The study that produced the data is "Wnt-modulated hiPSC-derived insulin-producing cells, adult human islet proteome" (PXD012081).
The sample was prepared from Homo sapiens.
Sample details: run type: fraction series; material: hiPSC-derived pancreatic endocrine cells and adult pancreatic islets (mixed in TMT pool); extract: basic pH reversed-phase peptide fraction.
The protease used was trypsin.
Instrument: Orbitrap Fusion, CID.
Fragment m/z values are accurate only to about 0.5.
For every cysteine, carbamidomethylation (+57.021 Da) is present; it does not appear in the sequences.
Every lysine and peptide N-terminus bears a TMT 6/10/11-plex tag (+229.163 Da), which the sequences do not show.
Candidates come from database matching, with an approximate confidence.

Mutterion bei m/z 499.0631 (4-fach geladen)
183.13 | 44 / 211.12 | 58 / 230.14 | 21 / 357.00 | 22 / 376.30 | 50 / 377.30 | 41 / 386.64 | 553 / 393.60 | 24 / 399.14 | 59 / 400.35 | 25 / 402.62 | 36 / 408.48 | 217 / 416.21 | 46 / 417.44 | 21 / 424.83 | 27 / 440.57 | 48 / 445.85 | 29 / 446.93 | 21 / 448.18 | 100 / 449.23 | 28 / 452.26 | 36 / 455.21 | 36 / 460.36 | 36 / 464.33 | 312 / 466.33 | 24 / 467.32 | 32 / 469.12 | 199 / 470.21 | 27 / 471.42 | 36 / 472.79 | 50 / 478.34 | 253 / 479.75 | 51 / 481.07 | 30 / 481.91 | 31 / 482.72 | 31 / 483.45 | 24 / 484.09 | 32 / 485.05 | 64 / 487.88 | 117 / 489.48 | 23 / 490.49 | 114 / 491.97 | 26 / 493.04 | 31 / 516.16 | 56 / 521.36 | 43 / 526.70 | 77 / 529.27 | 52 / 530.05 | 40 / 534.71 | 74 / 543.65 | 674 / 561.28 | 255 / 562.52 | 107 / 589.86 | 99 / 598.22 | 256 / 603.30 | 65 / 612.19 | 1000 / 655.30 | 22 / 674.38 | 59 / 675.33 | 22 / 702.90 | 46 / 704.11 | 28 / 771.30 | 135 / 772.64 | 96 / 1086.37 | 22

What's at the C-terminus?
R (arginine).

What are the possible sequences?
KLVGTQHPLLTTAR (0.99)

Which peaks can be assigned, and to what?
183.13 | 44 unknown / 211.12 | 58 unknown / 230.14 | 21 unknown / 357.00 | 22 unknown / 376.30 | 50 unknown / 377.30 | 41 unknown / 386.64 | 553 y7++ / 393.60 | 24 unknown / 399.14 | 59 unknown / 400.35 | 25 unknown / 402.62 | 36 unknown / 408.48 | 217 b7+++ / 416.21 | 46 unknown / 417.44 | 21 unknown / 424.83 | 27 unknown / 440.57 | 48 unknown / 445.85 | 29 unknown / 446.93 | 21 unknown / 448.18 | 100 y4 / 449.23 | 28 y4 isotope / 452.26 | 36 unknown / 455.21 | 36 unknown / 460.36 | 36 unknown / 464.33 | 312 unknown / 466.33 | 24 unknown / 467.32 | 32 unknown / 469.12 | 199 unknown / 470.21 | 27 unknown / 471.42 | 36 unknown / 472.79 | 50 unknown / 478.34 | 253 b9+++ / 479.75 | 51 unknown / 481.07 | 30 unknown / 481.91 | 31 unknown / 482.72 | 31 unknown / 483.45 | 24 unknown / 484.09 | 32 unknown / 485.05 | 64 unknown / 487.88 | 117 unknown / 489.48 | 23 unknown / 490.49 | 114 unknown / 491.97 | 26 unknown / 493.04 | 31 unknown / 516.16 | 56 unknown / 521.36 | 43 unknown / 526.70 | 77 unknown / 529.27 | 52 unknown / 530.05 | 40 unknown / 534.71 | 74 unknown / 543.65 | 674 b6++ / 561.28 | 255 y5 / 562.52 | 107 unknown / 589.86 | 99 unknown / 598.22 | 256 y11++ / 603.30 | 65 unknown / 612.19 | 1000 b7++ / 655.30 | 22 unknown / 674.38 | 59 y6 / 675.33 | 22 y6 isotope / 702.90 | 46 unknown / 704.11 | 28 unknown / 771.30 | 135 y7 / 772.64 | 96 unknown / 1086.37 | 22 unknown

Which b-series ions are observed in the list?
b6, b7 and b9.

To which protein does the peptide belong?
All trans-polyprenyl-diphosphate synthase PDSS2 (PDSS2, Q86YH6), residues 86 to 99.